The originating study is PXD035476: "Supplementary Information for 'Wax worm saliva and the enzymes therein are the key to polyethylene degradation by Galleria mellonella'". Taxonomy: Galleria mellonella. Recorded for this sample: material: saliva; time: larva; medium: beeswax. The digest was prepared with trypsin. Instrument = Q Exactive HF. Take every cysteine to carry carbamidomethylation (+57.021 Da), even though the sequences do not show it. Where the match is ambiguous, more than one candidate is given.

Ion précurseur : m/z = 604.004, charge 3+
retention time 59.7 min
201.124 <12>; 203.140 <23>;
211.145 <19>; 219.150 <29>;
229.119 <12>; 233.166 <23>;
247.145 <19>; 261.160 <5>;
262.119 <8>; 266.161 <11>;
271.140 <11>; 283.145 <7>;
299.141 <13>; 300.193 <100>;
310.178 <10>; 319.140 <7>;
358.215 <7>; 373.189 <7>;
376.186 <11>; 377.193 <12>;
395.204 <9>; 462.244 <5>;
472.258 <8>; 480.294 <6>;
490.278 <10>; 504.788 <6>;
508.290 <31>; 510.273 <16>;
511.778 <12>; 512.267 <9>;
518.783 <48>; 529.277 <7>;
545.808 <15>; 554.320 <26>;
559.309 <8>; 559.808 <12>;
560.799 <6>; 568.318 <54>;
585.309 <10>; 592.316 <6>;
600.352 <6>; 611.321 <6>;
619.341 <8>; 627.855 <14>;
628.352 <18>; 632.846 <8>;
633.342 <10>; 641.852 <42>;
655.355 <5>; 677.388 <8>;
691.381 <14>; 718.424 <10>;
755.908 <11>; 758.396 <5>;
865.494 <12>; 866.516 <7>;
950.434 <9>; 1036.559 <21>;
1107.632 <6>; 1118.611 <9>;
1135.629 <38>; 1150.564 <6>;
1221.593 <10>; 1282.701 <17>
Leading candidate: HKEIPLFNGVFVEPAL - 99%
Modifications: none
Intensity explained: 75%
Backbone bonds with an ion: 12 of 15
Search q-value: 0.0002
Protein match: Alaserpin isoform X7 (LOC113511617, A0A6J1WD23)
Protein's organism: Galleria mellonella
Observed mass: 1808.990 Da
Residues whose order the peaks leave open: H1-K2, P5-L6, A15-L16
Fragment ions: 201.124: int VE-CO, 203.140: y2, 211.145: int IP, 219.150: int VF-CO, 229.119: int VE, 233.166: int LF-CO, 247.145: int VF, 261.160: int LF, 262.119: int FN, 266.161: b2, 271.140: int NGV, 300.193: y3, 319.140: int FNG, 358.215: int PLF, 376.186: int FVE, 377.193: b3-H2O, 395.204: b3, 472.258: int PLFN, 480.294: a4, 490.278: b8²⁺, 508.290: b4, 510.273: b9-NH3²⁺, 518.783: b9²⁺, 529.277: int PLFNG, 559.309: b10-H2O²⁺, 559.808: b10-NH3²⁺, 568.318: b10²⁺, 632.846: b11-H2O²⁺, 633.342: b11-NH3²⁺, 641.852: b11²⁺, 691.381: b12²⁺, 718.424: b6, 755.908: b13²⁺, 865.494: b7, 1036.559: b9, 1107.632: a10, 1118.611: b10-NH3, 1135.629: b10, 1282.701: b11